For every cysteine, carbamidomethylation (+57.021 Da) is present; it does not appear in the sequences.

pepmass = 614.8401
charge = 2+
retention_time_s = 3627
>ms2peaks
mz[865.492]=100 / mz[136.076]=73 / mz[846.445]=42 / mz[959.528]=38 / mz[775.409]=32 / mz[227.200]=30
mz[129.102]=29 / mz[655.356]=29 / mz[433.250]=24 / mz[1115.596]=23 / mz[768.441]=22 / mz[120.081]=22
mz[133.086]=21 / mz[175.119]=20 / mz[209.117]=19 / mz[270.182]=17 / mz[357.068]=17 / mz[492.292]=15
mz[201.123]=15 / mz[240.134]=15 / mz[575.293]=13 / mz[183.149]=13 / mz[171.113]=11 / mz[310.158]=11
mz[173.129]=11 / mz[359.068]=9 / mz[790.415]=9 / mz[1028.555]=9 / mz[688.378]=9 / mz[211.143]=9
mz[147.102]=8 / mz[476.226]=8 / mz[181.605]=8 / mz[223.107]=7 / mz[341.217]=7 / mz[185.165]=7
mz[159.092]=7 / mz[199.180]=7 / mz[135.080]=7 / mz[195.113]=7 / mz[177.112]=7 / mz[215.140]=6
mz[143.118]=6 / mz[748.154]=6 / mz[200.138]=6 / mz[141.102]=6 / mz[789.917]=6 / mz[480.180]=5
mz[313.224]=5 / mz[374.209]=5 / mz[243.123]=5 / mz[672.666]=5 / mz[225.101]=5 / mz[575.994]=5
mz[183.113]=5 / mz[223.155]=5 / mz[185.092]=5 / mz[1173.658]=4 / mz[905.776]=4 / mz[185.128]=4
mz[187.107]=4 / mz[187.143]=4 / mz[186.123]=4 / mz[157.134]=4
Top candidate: ISYPLYGLFR 99%
PTMs: none
Elemental formula: C61H89N13O14
Calculated monoisotopic mass: 1227.6652 Da
Error: +0.4 ppm
Bond coverage: 7 of 9
Neutral mass: 1227.666 Da
Termini: one end was not made by the enzyme
Order taken from the database: G7-F9
Annotation: 865.492 y7, 136.076 imm. Y, 655.356 y5, 433.250 y7++, 1115.596 y9, 768.441 y6, 120.081 imm. F, 175.119 y1, 492.292 y4, 201.123 b2, 183.149 internal PL-CO, 171.113 internal GL, 173.129 a2, 1028.555 y8, 211.143 internal PL, 143.118 internal GL-CO, 374.209 internal YPL, 183.113 b2-H2O

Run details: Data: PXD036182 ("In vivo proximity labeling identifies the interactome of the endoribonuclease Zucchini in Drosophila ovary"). Material from Drosophila melanogaster was analysed. The sample: material: ovary; extract: streptavidin-enriched biotinylated peptides. Proteolysis was carried out with trypsin. Instrument: Orbitrap Eclipse (fragmentation by HCD).